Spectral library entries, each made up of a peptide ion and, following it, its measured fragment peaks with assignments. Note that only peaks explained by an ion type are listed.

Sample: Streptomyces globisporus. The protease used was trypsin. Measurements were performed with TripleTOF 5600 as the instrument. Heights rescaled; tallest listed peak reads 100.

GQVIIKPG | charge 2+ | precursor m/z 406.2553
84.082 | 4 (imm K-NH3)
86.098 | 9 (imm L/I)
169.062 | 27 (b(2)-NH3)
173.094 | 29 (y(2))
185.166 | 6 (int VI-CO)
186.088 | 100 (b(2))
213.161 | 14 (int VI)
257.162 | 3 (a(3))
264.182 | 2 (y(5)++)
268.133 | 3 (b(3)-NH3)
285.159 | 28 (b(3))
301.189 | 20 (y(3))
313.715 | 3 (y(6)++)
326.244 | 8 (int VII)
355.272 | 4 (int IIK)
381.211 | 2 (b(4)-NH3)
398.239 | 3 (b(4))
414.268 | 18 (y(4))
511.316 | 6 (b(5))
527.351 | 57 (y(5))
626.426 | 63 (y(6))
639.412 | 1 (b(6))
736.477 | 4 (b(7))
Probability: 0.99

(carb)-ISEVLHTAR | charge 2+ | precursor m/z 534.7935
72.082 | 12 (imm V)
74.062 | 9 (imm T)
86.099 | 56 (imm L/I)
110.072 | 15 (imm H)
129.105 | 100 (a(1))
157.100 | 25 (b(1))
175.122 | 9 (y(1))
347.210 | 14 (y(3))
355.163 | 17 (b(3)-H2O)
373.176 | 21 (b(3))
456.753 | 27 (y(8)++)
472.250 | 12 (b(4))
484.257 | 15 (y(4))
597.341 | 16 (y(5))
696.409 | 15 (y(6))
825.452 | 9 (y(7))
912.496 | 26 (y(8))
Probability: 0.90